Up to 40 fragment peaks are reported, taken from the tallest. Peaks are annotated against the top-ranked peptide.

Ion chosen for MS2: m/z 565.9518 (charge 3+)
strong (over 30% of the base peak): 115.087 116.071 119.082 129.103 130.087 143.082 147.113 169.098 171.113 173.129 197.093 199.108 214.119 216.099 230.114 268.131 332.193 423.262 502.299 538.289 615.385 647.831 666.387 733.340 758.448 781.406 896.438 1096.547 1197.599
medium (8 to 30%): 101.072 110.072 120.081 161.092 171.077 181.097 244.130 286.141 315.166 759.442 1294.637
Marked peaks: 147.113 -> y1 +K, 423.262 -> y3 +YL, 538.289 -> y4 +D, 666.387 -> y5 +K, 781.406 -> y6 +D, 896.438 -> y7 +D, 1096.547 -> y9 +SI, 1197.599 -> y10 +T, 1294.637 -> y11 +P, 647.831 -> y11^2+, 214.119 -> b2 +VN, 315.166 -> b3 +T, 129.103 -> y1-H2O, 130.087 -> y1-NH3, 197.093 -> b2-NH3, 268.131 -> internal TSP-H2O, 286.141 -> internal TSP
Best match: VNTSPTSIDDKDYLK (firm)
PTMs: none
Calculated monoisotopic mass: 1694.8363 Da
Error: -1.6 ppm
Matched intensity: 46%
Bonds covered: 11 of 14
From protein: DUF6699 domain-containing protein (NCU05498, Q7S6U1)

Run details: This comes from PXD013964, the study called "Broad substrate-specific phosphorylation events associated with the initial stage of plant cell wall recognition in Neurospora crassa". Sample origin: Neurospora crassa. Conditions of this sample: strain: FGSC 2489; genotype: wild type; medium: Vogel's salts, pre-grown on 2% sucrose; treatment: cellobiose; dose: 0.5%; time: 2 minute. Protease for the digest: trypsin. The experiment used Q Exactive as its mass spectrometer.